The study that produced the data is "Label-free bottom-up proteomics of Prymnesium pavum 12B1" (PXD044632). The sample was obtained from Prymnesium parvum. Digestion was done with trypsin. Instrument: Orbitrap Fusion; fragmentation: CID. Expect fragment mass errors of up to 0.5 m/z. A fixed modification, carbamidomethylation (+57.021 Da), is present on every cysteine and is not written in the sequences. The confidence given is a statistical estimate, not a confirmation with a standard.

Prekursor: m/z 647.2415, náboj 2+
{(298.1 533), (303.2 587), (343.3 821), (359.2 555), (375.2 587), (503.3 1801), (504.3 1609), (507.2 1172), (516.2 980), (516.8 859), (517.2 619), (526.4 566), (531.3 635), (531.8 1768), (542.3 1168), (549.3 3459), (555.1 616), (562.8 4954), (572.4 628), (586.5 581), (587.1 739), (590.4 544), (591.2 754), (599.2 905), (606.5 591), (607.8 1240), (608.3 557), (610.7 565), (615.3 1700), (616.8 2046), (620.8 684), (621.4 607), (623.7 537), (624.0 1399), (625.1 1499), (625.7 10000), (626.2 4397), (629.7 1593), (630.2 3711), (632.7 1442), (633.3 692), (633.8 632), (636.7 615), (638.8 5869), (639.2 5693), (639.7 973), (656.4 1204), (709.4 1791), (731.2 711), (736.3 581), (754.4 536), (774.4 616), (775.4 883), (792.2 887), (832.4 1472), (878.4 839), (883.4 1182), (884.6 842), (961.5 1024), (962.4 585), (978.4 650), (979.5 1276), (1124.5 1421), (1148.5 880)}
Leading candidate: [Acetyl]-MCEADDGGGSPR
Probability: 60%
Next best: anything else (40%)
Assigned peaks:
y3 359.2
b4-18 516.2
a5 621.4
precursor-17^2+ 639.2
a6 736.3
b8 878.4